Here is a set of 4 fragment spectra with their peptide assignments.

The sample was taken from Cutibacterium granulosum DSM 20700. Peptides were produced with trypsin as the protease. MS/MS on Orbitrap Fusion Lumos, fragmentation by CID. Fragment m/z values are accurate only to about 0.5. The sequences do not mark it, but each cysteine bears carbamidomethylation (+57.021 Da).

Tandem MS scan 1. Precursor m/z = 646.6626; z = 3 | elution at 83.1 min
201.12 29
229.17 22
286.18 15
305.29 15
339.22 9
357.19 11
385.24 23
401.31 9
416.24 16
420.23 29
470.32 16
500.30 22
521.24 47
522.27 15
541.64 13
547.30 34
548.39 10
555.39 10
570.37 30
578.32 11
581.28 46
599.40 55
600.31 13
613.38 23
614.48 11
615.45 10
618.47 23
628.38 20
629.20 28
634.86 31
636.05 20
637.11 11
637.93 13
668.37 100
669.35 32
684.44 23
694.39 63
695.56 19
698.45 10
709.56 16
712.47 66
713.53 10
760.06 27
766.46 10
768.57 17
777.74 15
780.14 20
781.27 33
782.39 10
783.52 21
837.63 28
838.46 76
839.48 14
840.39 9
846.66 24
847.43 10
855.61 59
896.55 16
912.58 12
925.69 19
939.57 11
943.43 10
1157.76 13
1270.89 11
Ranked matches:
1) DLGVDIAVESTGLFTDGTK | 0.99
Ion assignments:
y(3) 305.29
y(4) 420.23
y(5) 521.24
y(6) 668.37
y(7) 781.27
y(8) 838.46
y(9) 939.57
y(9)^2 470.32
y(11)^2 578.32
y(15)^2 777.74
y(17)^2 855.61
b(2) 229.17
b(3) 286.18
b(4) 385.24
b(5) 500.30
b(6) 613.38
b(7) 684.44
b(8) 783.52
b(14)^2 709.56
b(15)^2 760.06
b(18)^2 896.55
y(15)-H2O^2 768.57
b(12)-H2O^2 570.37
a(2) 201.12
y(5) isotope 522.27
b(6) isotope 614.48
y(6) isotope 669.35
y(7) isotope 782.39
y(8) isotope 839.48

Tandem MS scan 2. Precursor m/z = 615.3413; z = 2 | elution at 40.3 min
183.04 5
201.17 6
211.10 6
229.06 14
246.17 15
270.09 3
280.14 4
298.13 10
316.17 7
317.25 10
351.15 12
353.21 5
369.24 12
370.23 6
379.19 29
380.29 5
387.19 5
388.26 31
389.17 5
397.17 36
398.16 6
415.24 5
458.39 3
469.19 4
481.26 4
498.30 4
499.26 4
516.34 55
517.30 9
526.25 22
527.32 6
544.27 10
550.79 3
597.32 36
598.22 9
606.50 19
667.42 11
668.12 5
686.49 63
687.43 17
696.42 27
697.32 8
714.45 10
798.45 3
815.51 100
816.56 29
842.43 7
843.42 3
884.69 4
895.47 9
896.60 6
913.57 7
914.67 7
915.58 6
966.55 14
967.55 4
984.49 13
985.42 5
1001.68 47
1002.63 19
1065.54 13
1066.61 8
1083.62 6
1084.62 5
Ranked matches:
1) EVSVEAVQAAVK | 0.99
Ion assignments:
y(2) 246.17
y(3) 317.25
y(4) 388.26
y(5) 516.34
y(7) 686.49
y(8) 815.51
y(9) 914.67
y(10) 1001.68
y(11)^2 550.79
b(2) 229.06
b(3) 316.17
b(4) 415.24
b(5) 544.27
b(7) 714.45
b(8) 842.43
b(9) 913.57
b(10) 984.49
y(5)-H2O 498.30
y(5)-NH3 499.26
y(8)-NH3 798.45
b(2)-H2O 211.10
b(3)-H2O 298.13
b(4)-H2O 397.17
b(5)-H2O 526.25
b(6)-H2O 597.32
b(7)-H2O 696.42
b(9)-H2O 895.47
b(10)-H2O 966.55
b(11)-H2O 1065.54
a(2) 201.17
a(4) 387.19
prec-H2O^2 606.50
y(4) isotope 389.17
b(4)-H2O isotope 398.16
y(5) isotope 517.30
b(5)-H2O isotope 527.32
b(6)-H2O isotope 598.22
y(7) isotope 687.43
b(7)-H2O isotope 697.32
y(8) isotope 816.56
b(8) isotope 843.42
b(10) isotope 985.42
y(10) isotope 1002.63

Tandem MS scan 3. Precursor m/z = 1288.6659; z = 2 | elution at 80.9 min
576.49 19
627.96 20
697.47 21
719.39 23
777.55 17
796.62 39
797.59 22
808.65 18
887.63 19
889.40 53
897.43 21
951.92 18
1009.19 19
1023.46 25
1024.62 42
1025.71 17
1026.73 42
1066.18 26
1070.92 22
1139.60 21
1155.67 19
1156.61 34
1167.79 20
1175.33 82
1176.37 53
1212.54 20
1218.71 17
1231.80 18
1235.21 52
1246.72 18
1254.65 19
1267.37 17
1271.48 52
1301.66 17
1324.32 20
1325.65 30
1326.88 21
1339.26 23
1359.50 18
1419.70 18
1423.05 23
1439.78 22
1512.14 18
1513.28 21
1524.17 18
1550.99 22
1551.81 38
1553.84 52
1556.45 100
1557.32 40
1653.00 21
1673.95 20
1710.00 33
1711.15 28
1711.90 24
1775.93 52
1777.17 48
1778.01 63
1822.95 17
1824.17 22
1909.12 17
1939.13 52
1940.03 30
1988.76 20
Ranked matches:
1) NLPWKDLGVDIAVESTGLFTDGTK | 0.99
Ion assignments:
y(10) 1026.73
y(11) 1155.67
y(12) 1254.65
y(12)^2 627.96
y(13) 1325.65
y(15) 1553.84
y(15)^2 777.55
y(16) 1653.00
y(17) 1710.00
y(18) 1822.95
y(22)^2 1175.33
y(23)^2 1231.80
b(9) 1023.46
b(14) 1550.99
b(18) 1909.12
b(17)-H2O 1778.01
y(17) isotope 1711.15

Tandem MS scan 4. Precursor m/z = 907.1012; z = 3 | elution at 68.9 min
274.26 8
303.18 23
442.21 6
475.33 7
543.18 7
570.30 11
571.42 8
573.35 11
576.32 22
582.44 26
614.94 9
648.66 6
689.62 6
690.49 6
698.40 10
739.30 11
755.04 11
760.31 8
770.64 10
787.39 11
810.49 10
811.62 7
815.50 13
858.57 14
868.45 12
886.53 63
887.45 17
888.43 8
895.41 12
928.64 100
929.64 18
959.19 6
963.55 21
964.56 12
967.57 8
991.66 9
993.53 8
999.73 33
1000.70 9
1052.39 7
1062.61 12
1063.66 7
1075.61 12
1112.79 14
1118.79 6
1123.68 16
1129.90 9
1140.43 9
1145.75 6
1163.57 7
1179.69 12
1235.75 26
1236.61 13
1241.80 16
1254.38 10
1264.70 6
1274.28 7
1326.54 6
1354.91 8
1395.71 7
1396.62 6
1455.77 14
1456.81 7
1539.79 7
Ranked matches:
1) VLNDEFGIEHGIMTTVH(+15.99)AYTGDQR | 0.85
2) VLNDEFGIEHGIM(+15.99)TTVHAYTGDQR | 0.15
Localization is not certain.
Ion assignments (first sequence):
y(2) 303.18
y(4) 475.33
y(5) 576.32
y(6) 739.30
y(7) 810.49
y(8) 963.55
y(9) 1062.61
y(10) 1163.57
y(10)^2 582.44
y(11) 1264.70
y(12) 1395.71
y(12)^2 698.40
y(13)^2 755.04
y(20)^3 760.31
y(22)^2 1254.38
b(4) 442.21
b(13) 1455.77
b(14)-NH3 1539.79
y(8) isotope 964.56
y(12) isotope 1396.62
b(13) isotope 1456.81